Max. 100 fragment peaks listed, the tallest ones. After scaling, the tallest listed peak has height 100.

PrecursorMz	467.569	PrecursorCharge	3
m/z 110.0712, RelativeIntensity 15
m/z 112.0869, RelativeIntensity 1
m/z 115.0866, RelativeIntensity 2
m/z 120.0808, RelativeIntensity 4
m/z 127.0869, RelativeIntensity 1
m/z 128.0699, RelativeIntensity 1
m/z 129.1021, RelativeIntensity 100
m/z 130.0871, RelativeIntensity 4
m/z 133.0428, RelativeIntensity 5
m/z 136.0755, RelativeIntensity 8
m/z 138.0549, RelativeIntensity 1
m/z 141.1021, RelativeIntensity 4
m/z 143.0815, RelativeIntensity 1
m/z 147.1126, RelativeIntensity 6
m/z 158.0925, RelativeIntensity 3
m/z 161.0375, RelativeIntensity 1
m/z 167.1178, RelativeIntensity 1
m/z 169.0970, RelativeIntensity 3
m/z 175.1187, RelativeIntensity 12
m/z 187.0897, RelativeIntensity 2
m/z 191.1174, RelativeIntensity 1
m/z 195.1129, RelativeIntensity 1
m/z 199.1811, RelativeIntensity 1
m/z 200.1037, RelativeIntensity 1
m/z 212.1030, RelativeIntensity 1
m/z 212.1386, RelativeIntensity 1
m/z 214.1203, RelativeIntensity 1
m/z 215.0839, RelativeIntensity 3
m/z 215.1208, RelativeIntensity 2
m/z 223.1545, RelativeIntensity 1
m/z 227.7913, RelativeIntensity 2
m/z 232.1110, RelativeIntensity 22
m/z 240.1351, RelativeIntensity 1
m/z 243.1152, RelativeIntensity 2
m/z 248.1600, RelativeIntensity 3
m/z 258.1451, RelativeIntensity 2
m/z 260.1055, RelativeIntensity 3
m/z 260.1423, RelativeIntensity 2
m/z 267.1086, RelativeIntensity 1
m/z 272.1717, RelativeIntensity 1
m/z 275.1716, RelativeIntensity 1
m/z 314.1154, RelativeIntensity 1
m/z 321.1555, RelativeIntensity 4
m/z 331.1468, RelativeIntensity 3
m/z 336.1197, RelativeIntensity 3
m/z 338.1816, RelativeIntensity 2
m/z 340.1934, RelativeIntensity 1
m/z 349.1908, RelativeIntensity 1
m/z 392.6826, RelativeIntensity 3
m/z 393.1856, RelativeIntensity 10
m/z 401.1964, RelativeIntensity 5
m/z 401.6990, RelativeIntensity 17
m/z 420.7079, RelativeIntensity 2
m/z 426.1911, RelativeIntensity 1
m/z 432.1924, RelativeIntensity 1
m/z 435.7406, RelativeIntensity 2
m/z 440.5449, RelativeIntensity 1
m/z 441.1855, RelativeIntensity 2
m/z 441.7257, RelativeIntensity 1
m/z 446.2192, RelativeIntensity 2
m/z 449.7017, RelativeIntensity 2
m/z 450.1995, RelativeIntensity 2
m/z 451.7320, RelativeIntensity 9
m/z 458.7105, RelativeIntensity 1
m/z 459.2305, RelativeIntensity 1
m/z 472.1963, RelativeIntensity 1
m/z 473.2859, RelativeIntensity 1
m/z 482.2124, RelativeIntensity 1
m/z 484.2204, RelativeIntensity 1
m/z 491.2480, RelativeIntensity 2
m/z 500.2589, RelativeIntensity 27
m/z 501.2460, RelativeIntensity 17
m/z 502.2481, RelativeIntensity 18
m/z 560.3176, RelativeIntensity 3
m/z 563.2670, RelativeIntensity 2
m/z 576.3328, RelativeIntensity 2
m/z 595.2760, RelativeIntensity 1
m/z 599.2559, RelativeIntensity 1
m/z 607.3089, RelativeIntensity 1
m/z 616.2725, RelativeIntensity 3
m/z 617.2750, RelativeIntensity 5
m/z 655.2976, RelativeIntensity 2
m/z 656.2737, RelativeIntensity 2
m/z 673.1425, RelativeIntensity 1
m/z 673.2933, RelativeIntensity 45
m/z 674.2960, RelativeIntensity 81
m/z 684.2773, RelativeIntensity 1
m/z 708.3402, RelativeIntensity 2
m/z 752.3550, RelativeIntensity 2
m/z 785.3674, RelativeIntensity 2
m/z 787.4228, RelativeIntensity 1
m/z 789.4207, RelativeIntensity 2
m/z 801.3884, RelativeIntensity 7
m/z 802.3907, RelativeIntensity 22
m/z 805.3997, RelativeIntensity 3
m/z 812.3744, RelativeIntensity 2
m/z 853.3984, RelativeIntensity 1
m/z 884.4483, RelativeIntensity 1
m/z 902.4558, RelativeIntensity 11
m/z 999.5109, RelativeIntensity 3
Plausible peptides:
1. C[Carbamidomethyl]VAAPPGGKGEETK, probable
Formula: C58H97N17O21S | Calculated monoisotopic mass: 1399.6766 Da | Protein: E3 ubiquitin-protein ligase PDZRN3 (Pdzrn3, Q69ZS0) | Observed mass: 1399.685 Da
Assigned peaks: y_1+ = 147.1126, y_2+ = 248.1600, y_5+ = 563.2670, y_8+ = 805.3997, y_9+ = 902.4558, y_9++ = 451.7320, y_10+ = 999.5109, y_10++ = 500.2589, b_2+ = 260.1055, b_3+ = 331.1468, y_1-H2O+ = 129.1021, y_1-NH3+ = 130.0871, y_9-H2O+ = 884.4483, y_10-H2O++ = 491.2480, a_1+ = 133.0428, a_2+ = 232.1110

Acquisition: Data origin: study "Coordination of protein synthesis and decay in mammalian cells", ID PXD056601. Sample origin: Mus musculus. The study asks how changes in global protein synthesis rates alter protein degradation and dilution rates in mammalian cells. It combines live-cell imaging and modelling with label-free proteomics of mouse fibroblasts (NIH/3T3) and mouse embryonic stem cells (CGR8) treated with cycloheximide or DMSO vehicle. The digest was prepared with trypsin. The fragmentation method was HCD, and the measurements were made on Orbitrap Exploris 480.